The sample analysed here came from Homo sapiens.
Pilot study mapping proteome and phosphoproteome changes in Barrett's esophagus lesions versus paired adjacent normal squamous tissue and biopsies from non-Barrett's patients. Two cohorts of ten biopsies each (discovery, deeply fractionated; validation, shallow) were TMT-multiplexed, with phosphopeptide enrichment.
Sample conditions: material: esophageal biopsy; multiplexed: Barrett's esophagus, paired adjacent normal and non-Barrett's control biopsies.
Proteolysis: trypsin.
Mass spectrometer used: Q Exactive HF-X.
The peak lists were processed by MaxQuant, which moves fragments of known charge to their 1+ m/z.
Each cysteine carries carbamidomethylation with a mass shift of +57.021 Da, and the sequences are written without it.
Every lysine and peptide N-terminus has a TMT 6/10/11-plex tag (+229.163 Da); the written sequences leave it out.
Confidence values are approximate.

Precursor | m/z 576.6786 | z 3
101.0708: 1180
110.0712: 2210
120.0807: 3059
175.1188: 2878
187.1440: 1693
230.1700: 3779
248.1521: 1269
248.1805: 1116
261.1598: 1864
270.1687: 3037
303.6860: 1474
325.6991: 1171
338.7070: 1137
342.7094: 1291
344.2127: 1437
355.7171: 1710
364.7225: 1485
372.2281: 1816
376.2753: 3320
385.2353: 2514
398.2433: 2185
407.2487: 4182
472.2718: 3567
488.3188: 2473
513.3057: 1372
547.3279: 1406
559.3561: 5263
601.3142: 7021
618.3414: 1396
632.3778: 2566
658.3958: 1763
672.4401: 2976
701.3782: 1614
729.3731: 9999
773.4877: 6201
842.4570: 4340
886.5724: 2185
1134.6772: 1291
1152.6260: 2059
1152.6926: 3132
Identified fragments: y1 175.1188 | y4 488.3188 | y5 559.3561 | y6 672.4401 | y7 773.4877 | y8 886.5724 | b1 344.2127 | b2 472.2718 | b3 601.3142 | b4 729.3731 | b5 842.4570 | a4 701.3782 | Imm-Q 101.0708 | tag ion 230.1700
Putative peptide: NQEQLLTLASILR
Confidence in the match: 99%
PTMs: only the fixed ones
Molecular formula: C73[13C]4H135N20[15N]O23
Precursor error: -0.3 ppm
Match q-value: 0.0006
Organism: Homo sapiens
Observed mass: 1727.014 Da
Residues the ladder does not order: S10-L12